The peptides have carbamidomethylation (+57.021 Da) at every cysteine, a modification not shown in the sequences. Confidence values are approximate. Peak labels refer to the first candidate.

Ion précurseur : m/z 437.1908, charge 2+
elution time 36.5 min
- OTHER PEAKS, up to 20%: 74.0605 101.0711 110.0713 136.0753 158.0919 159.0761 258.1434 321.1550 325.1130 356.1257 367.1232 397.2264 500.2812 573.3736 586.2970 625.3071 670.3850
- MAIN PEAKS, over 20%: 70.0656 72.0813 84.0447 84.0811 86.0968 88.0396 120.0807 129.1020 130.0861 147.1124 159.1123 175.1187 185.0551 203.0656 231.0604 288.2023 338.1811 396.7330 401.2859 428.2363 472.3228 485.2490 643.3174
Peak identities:
175.1187 y1
338.1811 y2
485.2490 y3
586.2970 y4
643.3174 y5
231.0604 b2
158.0919 y1-NH3
321.1550 y2-NH3
625.3071 y5-H2O
88.0396 a1
203.0656 a2
74.0605 immonium T
120.0807 immonium F
136.0753 immonium Y
Hits:
* DDGTFYR, 99%
Modifications: none | Precursor error: +0.7 ppm | Share of listed intensity explained: 40% | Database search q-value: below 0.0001

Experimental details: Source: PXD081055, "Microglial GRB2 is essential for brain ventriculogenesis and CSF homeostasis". The material is from Mus musculus. Conditions of this sample: material: whole brain; genotype: wild type (Grb2 fl/fl control). Proteins were subjected to digestion with trypsin. Fragment spectra were generated by HCD and measured on Q Exactive Plus.